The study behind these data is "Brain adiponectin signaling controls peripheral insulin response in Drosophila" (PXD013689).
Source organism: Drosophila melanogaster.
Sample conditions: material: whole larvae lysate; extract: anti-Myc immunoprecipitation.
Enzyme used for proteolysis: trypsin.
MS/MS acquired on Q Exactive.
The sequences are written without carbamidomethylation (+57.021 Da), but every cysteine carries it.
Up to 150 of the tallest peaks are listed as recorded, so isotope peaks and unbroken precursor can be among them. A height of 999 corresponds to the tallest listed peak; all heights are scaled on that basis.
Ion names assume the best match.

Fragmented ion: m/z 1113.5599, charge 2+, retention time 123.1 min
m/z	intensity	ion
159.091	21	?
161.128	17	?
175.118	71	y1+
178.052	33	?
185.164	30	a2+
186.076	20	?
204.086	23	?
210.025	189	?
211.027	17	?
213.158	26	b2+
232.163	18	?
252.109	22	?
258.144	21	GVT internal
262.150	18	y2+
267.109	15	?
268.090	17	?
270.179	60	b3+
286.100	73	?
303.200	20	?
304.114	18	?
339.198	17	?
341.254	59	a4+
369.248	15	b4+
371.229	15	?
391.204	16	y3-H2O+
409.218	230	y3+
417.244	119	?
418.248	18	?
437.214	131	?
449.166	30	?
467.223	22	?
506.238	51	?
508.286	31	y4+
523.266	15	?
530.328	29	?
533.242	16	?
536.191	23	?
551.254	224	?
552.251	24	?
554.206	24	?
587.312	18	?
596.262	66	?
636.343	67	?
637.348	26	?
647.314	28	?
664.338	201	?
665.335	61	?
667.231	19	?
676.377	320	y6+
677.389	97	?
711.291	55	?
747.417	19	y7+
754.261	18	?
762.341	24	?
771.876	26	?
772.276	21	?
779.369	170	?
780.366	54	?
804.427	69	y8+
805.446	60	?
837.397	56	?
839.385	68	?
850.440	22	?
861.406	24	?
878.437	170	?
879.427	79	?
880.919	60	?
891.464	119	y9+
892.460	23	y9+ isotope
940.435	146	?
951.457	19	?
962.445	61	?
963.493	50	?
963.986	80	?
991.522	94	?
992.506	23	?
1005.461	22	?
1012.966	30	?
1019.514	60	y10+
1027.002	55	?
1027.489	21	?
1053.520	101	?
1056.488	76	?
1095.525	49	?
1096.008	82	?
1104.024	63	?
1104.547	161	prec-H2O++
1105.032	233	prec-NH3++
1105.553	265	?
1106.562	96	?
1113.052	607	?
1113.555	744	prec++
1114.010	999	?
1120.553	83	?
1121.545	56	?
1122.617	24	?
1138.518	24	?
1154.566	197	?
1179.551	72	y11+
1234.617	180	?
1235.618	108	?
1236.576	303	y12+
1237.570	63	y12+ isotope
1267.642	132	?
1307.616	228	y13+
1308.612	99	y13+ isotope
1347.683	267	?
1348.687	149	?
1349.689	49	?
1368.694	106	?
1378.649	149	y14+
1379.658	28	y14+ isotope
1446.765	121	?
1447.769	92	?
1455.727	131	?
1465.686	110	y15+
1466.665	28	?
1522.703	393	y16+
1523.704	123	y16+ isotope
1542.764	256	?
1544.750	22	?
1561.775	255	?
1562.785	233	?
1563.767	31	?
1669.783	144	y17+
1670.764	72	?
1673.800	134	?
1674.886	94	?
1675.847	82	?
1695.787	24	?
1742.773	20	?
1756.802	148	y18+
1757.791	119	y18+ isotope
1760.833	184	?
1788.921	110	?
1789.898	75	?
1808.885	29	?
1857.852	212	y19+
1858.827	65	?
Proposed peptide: LVGVTSFGSAAGCQSGAPAVFSR
Confidence in the match: 90%
Lower-ranked matches: -
Molecular formula: C96H152N28O31S | Calculated monoisotopic mass: 2225.0899 Da | Error: +6.9 ppm | Organism: Drosophila melanogaster | Neutral mass: 2225.105 Da | Stretches of unproven order: L1-V2, P18-A19